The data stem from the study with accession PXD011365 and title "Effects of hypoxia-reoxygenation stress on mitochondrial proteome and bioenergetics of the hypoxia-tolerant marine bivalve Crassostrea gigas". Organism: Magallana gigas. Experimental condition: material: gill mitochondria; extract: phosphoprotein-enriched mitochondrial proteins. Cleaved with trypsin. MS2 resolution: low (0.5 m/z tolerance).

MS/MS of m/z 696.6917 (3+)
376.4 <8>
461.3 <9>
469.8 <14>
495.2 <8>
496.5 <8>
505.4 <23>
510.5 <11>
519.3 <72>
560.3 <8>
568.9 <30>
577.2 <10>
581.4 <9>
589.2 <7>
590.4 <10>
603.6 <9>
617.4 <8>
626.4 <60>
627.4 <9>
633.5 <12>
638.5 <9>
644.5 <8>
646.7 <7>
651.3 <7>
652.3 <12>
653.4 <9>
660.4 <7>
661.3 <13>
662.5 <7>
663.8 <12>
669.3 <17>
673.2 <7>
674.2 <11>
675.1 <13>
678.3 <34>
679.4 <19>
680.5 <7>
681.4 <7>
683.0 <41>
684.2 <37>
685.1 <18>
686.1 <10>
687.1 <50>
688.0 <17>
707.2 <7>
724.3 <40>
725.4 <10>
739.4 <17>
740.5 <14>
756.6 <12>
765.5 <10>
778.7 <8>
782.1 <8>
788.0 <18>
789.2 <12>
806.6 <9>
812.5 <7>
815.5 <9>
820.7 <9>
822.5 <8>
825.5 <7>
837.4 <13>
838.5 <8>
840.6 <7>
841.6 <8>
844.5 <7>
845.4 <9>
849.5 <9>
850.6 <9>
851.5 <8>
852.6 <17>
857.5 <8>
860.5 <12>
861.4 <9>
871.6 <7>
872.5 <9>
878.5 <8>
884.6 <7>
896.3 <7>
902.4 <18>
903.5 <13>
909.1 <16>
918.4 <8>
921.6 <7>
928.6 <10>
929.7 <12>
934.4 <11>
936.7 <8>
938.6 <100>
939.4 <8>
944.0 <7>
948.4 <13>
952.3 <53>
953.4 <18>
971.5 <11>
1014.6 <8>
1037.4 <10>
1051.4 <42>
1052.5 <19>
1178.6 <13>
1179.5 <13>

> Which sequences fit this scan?
VLDERPNNVVDIFEDVSK
Assignment confidence: 99%

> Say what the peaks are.
y5 at 577.2; y6 at 724.3; y7 at 837.4; y8 at 952.3; y9 at 1051.4; b8++ at 469.8; b9 at 1037.4; b9++ at 519.3; b10++ at 568.9; b11++ at 626.4; b12++ at 683.0; b13++ at 756.6; b15++ at 878.5; b17++ at 971.5; y6-NH3 at 707.2; y8-H2O at 934.4; y16++ or b8 at 938.6; y6 iso1 at 725.4; y7 iso1 at 838.5; y8 iso1 at 953.4; y9 iso1 at 1052.5

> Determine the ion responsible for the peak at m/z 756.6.
Ion: b13++. m/z: 756.6. Corresponds to the first 13 residues (VLDERPNNVVDIF), charge 2+.